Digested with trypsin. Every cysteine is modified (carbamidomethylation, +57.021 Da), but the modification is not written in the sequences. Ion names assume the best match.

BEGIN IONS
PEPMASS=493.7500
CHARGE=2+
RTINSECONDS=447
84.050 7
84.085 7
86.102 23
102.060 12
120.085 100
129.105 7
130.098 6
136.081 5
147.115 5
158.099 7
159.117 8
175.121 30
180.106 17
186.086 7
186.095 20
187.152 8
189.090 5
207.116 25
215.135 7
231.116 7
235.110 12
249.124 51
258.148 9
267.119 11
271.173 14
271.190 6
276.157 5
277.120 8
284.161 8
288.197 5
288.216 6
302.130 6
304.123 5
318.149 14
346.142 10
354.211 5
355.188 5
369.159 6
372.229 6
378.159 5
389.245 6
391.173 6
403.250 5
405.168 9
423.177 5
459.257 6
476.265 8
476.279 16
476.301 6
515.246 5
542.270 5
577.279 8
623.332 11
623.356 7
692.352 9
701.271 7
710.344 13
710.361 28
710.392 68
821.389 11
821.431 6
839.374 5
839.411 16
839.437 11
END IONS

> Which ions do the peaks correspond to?
175.12 y1, 288.20 y2, 389.25 y3, 476.28 y4, 623.36 y5, 710.39 y6, 839.44 y7, 277.12 b2, 158.10 y1-17, 271.17 y2-17, 372.23 y3-17, 459.26 y4-17, 692.35 y6-18, 821.43 y7-18, 346.14 b3-18, 120.09 a1, 249.12 a2, 189.09 internal ST, 207.12 internal SF-28, 235.11 internal SF

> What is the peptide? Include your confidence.
FESFSTLR
Confidence in the match: near certain

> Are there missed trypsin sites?
It has none.

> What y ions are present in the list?
y1, y2, y3, y4, y5, y6 and y7.

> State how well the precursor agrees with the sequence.
Error in ppm: -1.5 (calculated m/z 493.7507).

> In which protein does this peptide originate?
1-deoxy-D-xylulose-5-phosphate synthase (dxs, O25121, Helicobacter pylori), residues 82 to 89.